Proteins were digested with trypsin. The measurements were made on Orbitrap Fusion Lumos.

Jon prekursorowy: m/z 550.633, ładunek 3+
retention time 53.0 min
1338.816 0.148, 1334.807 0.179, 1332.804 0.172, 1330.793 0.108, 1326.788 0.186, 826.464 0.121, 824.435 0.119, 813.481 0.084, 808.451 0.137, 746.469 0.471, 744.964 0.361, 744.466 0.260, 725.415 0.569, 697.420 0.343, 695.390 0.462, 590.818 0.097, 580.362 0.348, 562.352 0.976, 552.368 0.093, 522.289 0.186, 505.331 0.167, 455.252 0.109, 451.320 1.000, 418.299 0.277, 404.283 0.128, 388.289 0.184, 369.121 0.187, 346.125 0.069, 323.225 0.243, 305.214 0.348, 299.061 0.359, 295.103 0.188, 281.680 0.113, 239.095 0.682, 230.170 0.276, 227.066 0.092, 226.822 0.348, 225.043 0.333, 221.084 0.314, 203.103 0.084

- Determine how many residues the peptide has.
  Length: 9 residues.

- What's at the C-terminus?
  K, that is, lysine.

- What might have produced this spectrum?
  (tmtpro)-LSGYTEDEK(tmtpro)
How sure: confident

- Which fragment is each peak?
  y1+ at 451.32, b3+ at 562.35, b4+ at 725.42, y3+ at 695.39, y2+ at 580.36, cleaved tag at 305.21, a4+ at 697.42, b1+ at 418.30, b2+ at 505.33, b5-H2O+ at 808.45, b5+ at 826.46, y4+ at 824.44, y2-H2O++ at 281.68, internal-TED at 346.13

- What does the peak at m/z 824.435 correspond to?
  For m/z 824.435, the assignment is y4+: the last 4 residues (EDEK), charge 1+.